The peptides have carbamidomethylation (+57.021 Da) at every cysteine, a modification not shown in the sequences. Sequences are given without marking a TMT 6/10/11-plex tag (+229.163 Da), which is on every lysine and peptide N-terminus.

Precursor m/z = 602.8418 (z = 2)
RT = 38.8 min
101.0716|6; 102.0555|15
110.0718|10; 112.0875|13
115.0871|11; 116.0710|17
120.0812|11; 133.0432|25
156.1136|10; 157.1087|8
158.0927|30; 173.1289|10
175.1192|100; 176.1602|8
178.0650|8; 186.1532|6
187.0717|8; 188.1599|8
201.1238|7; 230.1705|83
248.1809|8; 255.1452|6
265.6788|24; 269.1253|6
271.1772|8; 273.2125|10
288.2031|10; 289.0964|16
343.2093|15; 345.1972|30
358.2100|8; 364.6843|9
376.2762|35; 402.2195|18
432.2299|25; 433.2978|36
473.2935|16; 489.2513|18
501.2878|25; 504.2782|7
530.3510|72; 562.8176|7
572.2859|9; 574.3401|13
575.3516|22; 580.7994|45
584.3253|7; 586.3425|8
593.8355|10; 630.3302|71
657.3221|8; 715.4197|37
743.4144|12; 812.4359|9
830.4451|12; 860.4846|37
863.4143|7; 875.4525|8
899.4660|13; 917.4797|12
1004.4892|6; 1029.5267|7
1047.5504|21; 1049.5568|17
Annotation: 175.1192 is y1, 288.2031 is y2, 575.3516 is y5, 860.4846 is y8, 345.1972 is b1, 402.2195 is b2, 501.2878 is b3, 630.3302 is b4, 743.4144 is b5, 830.4451 is b6, 917.4797 is b7, 157.1087 is y1-H2O, 158.0927 is y1-NH3, 271.1772 is y2-NH3, 358.2100 is y3-NH3, 812.4359 is b6-H2O, 899.4660 is b7-H2O, 473.2935 is a3, 715.4197 is a5, 593.8355 is precursor-H2O++, 102.0555 is immonium E, 112.0875 is immonium R-NH3, 230.1705 is intact tag
Plausible peptides:
#1 N[Deamidated]GVELSSLR (almost certain)
PTMs: deamidation on N1
Error: +2.4 ppm
Backbone bonds with an ion: 8 of 8
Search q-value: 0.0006
Protein match: GRIP1-associated protein 1 (Gripap1, Q8VD04)
Species: Mus musculus
Precursor neutral mass: 1203.669 Da
Residues the ladder does not order: none

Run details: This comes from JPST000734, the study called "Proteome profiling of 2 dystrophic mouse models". Taxonomy: Mus musculus. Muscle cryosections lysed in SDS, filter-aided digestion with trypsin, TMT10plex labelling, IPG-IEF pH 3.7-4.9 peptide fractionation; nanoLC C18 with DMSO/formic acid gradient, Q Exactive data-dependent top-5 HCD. Experimental condition: strain: C57BL/6 background; material: tibialis anterior muscle; health: mixed: healthy and Duchenne muscular dystrophy models; time: 16 weeks of age; multiplexed genotypes: wild type, mdx, mdx52 (3 mice each); fraction: IEF fraction 31. Enzyme: trypsin. Run on Q Exactive, fragmented with HCD.